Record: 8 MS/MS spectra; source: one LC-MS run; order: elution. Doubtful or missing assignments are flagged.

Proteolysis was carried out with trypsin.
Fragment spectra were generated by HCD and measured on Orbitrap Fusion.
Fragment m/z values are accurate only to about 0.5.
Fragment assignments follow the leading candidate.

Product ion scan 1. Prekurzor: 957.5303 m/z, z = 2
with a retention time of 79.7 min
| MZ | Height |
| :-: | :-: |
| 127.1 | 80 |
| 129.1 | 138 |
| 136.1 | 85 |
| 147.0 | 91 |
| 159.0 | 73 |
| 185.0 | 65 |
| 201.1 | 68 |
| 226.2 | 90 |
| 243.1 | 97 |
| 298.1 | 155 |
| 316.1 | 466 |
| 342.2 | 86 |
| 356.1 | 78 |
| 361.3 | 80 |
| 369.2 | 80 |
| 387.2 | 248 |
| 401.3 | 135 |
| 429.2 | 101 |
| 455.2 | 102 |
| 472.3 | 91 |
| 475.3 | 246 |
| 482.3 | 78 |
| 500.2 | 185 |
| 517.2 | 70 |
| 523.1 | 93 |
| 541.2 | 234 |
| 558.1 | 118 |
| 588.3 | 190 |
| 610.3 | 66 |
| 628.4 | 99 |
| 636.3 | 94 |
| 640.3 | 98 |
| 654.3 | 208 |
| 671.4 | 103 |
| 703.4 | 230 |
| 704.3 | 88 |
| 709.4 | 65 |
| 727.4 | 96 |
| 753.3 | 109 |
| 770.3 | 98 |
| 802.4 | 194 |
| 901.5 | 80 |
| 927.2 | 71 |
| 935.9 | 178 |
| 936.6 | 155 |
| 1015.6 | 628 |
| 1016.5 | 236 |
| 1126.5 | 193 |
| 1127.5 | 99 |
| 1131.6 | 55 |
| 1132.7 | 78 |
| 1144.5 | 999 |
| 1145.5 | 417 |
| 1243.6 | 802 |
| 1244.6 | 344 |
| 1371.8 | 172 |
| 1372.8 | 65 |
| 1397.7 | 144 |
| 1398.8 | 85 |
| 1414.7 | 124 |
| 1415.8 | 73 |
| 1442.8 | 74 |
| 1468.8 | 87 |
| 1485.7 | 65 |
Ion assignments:
ion	m/z
y1	147.0
y3	361.3
y4	475.3
y5	588.3
y6	703.4
y7	802.4
y8	901.5
y10	1015.6
y11	1144.5
y12	1243.6
y13	1414.7
y14	1485.7
b2	201.1
b3	316.1
b4	429.2
b5	500.2
b6	671.4
b7	770.3
y1-H2O	129.1
y2-NH3	243.1
y11-H2O	1126.5
y13-NH3	1397.7
y14-NH3	1468.8
b3-H2O	298.1
b5-H2O	482.3
b6-NH3	654.3
b7-NH3	753.3
a5	472.3
y6 isotope	704.3
y10 isotope	1016.5
y11 isotope	1145.5
y12 isotope	1244.6
y13-NH3 isotope	1398.8
y13 isotope	1415.8
What it could be:
1. LSDLAK(carb)VEGGVVDLNTLK 90%
Share of listed intensity explained: 70%; Stretches of unproven order: L1-S2, T16-L17

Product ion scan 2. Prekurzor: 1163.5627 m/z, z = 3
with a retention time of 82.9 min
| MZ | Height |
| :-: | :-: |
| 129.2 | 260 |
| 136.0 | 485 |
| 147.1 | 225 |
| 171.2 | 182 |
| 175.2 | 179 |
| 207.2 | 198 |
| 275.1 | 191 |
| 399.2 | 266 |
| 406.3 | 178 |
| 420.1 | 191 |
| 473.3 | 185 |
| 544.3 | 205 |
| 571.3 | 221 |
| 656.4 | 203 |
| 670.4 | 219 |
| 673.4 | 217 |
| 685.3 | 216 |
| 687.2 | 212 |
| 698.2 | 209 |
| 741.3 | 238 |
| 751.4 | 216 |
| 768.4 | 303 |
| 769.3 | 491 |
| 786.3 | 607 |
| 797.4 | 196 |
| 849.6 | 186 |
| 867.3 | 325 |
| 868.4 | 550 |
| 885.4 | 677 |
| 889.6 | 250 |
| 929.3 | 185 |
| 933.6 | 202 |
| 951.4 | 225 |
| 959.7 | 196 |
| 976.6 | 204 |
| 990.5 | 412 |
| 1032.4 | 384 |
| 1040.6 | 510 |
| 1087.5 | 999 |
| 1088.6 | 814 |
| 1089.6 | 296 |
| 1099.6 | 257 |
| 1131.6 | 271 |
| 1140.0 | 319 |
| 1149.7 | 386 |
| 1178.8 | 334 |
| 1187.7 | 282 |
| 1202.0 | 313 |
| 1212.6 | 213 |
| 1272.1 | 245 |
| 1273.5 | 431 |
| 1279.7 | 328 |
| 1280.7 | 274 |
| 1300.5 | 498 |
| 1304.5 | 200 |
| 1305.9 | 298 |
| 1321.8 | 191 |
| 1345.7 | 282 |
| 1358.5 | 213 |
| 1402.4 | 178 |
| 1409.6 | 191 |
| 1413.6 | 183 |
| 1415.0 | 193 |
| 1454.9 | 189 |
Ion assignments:
ion	m/z
y1	147.1
y3	275.1
y4	406.3
y9	889.6
y10	990.5
y11	1087.5
y11++	544.3
y12	1273.5
y32+++	1140.0
b4++	175.2
b5	420.1
b7	698.2
b24++	1300.5
b24+++	867.3
b12-H2O	1212.6
a2	207.2
b8 or b15++	797.4
Imm-Y	136.0
y11 isotope	1088.6
What it could be:
1. AYGGAYDVMSSKHLLGDTNYAWPTAEIAVMGAK picked at isotope +1 90%
Share of listed intensity explained: 34%; Stretches of unproven order: Y2-G4, Y6-D7, V8-A21, A25-V29, G31-A32

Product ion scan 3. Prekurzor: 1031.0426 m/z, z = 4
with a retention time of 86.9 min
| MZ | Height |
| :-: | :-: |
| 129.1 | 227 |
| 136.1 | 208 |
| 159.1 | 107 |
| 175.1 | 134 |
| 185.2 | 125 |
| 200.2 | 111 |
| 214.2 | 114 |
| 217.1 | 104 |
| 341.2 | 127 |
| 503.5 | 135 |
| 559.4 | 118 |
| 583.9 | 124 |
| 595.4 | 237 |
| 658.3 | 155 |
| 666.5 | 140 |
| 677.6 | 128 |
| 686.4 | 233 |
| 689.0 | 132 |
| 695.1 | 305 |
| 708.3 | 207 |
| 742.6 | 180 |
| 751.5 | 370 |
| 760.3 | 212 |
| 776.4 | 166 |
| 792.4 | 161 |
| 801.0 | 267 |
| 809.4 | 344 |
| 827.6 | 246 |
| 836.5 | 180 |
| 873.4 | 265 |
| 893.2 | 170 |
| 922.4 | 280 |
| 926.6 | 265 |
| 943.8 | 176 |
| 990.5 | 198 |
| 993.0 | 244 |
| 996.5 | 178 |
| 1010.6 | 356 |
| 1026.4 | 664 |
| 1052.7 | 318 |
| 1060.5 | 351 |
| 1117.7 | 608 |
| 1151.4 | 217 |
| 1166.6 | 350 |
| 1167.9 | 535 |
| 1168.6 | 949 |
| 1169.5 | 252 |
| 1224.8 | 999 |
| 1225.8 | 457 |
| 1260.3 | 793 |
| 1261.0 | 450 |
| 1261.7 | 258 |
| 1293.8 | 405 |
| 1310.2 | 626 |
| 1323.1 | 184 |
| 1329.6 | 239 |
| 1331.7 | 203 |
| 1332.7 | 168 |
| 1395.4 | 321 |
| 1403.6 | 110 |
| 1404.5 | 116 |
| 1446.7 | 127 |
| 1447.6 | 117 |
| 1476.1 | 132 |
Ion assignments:
ion	m/z
y1	175.1
y7	760.3
y8	873.4
y18++	1010.6
y19++	1060.5
y20++	1117.7
y21++	1167.9
y22++	1224.8
y23++	1260.3
y35+++	1293.8
b11	1331.7
b11++	666.5
b12++	695.1
b13++	751.5
b14++	801.0
b15++	836.5
b16++	893.2
b17++	943.8
a2	214.2
p-H2O++++	1026.4
Imm-Y	136.1
b11 isotope	1332.7
What it could be:
1. QLDQTTQRFNVGLVAITDVQNARAQYDTVLANEVTAR picked at isotope +2 75%
2. QLDQTTQRFNVGLVAITDVQN(deam)ARAQYDTVLANEVTAR picked at isotope +1 5%
A deamidated peptide is hard to tell from a heavier isotope of the unmodified one.

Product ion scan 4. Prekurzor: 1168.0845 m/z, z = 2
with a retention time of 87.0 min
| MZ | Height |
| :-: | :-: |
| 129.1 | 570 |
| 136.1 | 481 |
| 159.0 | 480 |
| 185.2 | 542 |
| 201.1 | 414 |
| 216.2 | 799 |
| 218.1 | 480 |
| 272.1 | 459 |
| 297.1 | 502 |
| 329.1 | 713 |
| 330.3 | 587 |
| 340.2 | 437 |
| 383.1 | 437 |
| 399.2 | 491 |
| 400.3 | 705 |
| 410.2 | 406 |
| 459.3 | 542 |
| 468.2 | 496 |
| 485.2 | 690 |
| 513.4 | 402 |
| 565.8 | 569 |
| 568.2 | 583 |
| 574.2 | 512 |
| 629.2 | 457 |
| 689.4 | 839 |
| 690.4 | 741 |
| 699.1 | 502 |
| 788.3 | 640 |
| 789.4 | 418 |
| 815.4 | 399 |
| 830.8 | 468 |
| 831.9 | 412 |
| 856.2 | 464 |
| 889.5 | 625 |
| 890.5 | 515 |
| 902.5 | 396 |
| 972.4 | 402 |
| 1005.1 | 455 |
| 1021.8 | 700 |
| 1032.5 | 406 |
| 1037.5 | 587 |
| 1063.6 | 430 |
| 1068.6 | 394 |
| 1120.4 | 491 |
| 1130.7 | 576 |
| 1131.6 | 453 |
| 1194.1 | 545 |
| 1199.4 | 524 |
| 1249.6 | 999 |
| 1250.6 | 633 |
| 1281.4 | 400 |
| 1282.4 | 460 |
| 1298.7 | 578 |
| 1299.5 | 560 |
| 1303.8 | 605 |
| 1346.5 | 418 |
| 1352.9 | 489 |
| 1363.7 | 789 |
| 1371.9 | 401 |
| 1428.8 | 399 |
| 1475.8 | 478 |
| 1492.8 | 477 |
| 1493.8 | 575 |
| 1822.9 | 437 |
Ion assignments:
ion	m/z
y2	218.1
y4	459.3
y5	574.2
y6	689.4
y7	788.3
y8	889.5
y10++	568.2
y11	1250.6
y12	1363.7
y13	1492.8
y16	1822.9
y18++	1032.5
b2	185.2
b3	272.1
b4	400.3
b5	513.4
b9	972.4
y1-H2O	129.1
a8	815.4
Imm-W	159.0
y7 isotope	789.4
What it could be:
1. LASQLSGWELN(deam)VM(ox)TVDDLQAK 40%

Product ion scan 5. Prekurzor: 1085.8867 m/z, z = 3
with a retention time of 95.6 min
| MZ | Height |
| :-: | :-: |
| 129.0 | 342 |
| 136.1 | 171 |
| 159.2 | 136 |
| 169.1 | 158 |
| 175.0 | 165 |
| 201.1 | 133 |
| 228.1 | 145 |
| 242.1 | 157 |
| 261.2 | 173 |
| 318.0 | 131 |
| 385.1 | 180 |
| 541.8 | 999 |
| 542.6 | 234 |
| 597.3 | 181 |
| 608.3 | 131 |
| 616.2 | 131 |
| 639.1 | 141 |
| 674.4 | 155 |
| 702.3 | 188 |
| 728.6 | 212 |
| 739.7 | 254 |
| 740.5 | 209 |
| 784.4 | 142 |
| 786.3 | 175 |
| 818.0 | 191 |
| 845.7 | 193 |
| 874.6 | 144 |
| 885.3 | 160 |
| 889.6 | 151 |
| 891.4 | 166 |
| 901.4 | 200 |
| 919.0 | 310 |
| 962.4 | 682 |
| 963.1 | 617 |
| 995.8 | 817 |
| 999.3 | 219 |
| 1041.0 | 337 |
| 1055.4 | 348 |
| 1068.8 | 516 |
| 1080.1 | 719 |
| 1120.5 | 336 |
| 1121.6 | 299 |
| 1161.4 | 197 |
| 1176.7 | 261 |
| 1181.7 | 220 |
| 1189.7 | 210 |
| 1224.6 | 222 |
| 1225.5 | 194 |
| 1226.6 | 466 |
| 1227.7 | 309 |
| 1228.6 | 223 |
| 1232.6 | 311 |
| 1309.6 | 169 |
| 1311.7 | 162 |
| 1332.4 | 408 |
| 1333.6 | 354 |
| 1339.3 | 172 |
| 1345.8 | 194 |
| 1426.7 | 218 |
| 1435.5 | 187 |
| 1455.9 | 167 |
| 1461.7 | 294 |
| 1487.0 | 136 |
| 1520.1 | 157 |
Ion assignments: none made
What it could be: unknown

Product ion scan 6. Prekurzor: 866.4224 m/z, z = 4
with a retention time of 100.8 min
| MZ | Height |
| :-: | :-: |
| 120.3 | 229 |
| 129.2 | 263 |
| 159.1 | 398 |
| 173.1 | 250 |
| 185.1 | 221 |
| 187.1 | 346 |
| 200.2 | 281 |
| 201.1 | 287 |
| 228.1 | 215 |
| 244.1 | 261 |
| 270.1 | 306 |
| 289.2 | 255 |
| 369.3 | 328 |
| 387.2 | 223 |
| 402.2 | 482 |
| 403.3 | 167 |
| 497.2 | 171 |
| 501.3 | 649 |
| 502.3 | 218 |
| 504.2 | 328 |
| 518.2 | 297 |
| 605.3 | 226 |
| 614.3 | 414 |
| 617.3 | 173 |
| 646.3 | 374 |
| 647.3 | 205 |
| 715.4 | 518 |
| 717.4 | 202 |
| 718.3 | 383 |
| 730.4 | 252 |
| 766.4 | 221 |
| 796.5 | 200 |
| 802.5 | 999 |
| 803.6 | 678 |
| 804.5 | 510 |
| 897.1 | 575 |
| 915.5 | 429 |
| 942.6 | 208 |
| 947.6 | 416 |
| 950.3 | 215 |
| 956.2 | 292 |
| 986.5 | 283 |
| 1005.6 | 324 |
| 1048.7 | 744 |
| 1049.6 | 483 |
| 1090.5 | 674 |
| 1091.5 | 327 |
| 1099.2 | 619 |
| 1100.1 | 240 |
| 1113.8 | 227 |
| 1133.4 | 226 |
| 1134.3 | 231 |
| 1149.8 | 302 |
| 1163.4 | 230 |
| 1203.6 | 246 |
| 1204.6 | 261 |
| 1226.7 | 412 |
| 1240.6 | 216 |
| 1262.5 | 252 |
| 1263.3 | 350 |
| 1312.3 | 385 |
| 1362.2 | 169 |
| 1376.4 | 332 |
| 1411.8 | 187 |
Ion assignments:
ion	m/z
y5	646.3
y9	1090.5
y10	1203.6
y13++	730.4
y15++	897.1
y16++	947.6
y18++	1048.7
y19++	1099.2
y20++	1163.4
b2	244.1
b4	504.2
b5	605.3
b6	718.3
Imm-F	120.3
Imm-W	159.1
y5 isotope	647.3
y9 isotope	1091.5
What it could be:
1. KN(deam)FITLFTGNETSDTWFNAAIAMNKPWSEK 95%
Share of listed intensity explained: 30%; Stretches of unproven order: K1-N2, F3-I4, F7-N10, S13-D14, W16-F17, N18-A20, A22-K25, P26-K30

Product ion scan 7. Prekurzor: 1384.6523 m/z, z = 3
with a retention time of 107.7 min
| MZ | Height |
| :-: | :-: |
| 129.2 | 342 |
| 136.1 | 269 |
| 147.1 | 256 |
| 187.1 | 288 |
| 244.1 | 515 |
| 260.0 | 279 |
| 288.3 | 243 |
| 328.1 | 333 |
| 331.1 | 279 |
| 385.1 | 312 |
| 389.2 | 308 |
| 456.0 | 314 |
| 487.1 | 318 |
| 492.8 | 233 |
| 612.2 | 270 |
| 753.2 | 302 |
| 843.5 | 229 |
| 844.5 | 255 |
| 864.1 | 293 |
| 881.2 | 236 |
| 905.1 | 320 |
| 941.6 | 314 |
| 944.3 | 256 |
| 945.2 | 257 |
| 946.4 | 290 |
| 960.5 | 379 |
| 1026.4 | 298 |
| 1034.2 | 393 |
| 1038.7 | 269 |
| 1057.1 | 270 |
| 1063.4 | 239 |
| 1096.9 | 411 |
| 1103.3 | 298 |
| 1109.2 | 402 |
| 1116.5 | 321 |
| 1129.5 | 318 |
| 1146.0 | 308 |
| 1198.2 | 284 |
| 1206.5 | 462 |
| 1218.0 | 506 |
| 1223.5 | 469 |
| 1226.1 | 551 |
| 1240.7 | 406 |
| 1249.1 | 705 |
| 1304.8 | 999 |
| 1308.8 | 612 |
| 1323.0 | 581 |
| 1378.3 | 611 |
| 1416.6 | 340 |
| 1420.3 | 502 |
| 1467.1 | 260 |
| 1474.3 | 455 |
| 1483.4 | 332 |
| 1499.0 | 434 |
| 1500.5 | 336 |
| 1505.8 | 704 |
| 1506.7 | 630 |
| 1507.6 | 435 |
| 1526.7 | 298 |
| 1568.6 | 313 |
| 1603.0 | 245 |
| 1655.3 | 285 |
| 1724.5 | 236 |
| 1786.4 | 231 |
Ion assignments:
ion	m/z
y1	147.1
y2	244.1
y3	331.1
y5	487.1
y15	1505.8
y19++	1034.2
y26++	1467.1
b2	187.1
b22++	1323.0
b24++	1420.3
y1-H2O	129.2
p-H2O+++	1378.3
Imm-Y	136.1
y15 isotope	1506.7
What it could be:
1. DAQVLDELM(ox)GERTDSFLFHYNFPPYSVGETGMVGSPK picked at isotope +2 80%

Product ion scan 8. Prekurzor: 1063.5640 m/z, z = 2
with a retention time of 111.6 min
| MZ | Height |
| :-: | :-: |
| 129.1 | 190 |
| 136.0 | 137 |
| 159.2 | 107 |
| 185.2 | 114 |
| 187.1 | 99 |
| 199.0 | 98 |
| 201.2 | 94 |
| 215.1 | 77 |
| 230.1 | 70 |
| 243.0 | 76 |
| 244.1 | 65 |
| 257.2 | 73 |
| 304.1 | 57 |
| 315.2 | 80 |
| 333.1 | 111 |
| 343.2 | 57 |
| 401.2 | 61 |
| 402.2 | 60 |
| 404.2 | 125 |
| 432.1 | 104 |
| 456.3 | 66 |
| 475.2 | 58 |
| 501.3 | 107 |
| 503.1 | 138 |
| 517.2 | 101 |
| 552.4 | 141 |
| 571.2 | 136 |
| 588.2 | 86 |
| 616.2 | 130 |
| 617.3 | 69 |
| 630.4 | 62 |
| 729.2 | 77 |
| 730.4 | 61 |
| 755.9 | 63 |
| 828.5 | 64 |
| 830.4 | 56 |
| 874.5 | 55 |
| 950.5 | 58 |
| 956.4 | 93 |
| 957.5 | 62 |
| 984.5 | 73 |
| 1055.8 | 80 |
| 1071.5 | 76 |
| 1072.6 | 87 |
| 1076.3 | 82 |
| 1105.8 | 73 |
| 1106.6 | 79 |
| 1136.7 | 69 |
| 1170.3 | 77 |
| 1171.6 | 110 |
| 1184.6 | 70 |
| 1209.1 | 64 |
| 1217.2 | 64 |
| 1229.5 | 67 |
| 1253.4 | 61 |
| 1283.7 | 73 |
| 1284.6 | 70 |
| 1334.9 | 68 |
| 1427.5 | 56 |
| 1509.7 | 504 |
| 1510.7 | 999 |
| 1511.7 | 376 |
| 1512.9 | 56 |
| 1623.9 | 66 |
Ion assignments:
ion	m/z
y3	402.2
y4	501.3
y5	630.4
y7	828.5
y8	957.5
y9	1072.6
y10	1171.6
y13	1510.7
y13++	755.9
y14	1623.9
b3	304.1
b4	432.1
b5	503.1
b6	616.2
b2-NH3	230.1
a4	404.2
a5	475.2
a6	588.2
b6 isotope	617.3
y13 isotope	1511.7
What it could be:
1. VM(ox)GQALPELVDQ(deam)VVEVVQR 95%
Share of listed intensity explained: 42%; Stretches of unproven order: V1-G3, P7-L9, V17-R19